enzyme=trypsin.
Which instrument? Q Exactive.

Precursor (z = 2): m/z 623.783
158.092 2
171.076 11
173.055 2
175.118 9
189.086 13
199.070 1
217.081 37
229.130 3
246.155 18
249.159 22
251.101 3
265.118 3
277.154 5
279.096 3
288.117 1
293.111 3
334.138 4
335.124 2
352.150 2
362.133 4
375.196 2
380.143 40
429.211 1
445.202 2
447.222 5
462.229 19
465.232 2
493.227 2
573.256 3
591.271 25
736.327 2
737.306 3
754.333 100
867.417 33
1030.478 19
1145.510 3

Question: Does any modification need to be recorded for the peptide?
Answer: Nope.

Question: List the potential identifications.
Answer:
#1 TDYIYESEAR	99%

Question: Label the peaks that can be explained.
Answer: 158.092 y1-NH3; 175.118 y1; 189.086 a2; 199.070 b2-H2O; 217.081 b2; 229.130 y2-NH3; 246.155 y2; 249.159 int YI-CO; 251.101 int DY-CO; 265.118 int YE-CO; 277.154 int YI; 279.096 int DY; 288.117 int SEA; 293.111 int YE; 352.150 a3; 362.133 b3-H2O; 375.196 y3; 380.143 b3; 445.202 y4-NH3; 462.229 y4; 465.232 a4; 493.227 b4; 573.256 y9 2+; 591.271 y5; 736.327 y6-H2O; 737.306 y6-NH3; 754.333 y6; 867.417 y7; 1030.478 y8; 1145.510 y9

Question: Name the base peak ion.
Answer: Assignment for m/z 754.333: y6, i.e. the last 6 residues (YESEAR), charge 1+.

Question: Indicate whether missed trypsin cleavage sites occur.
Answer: Zero missed sites.

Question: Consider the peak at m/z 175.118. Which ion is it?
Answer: At m/z 175.118: y1, corresponding to the last residue (R), charge 1+.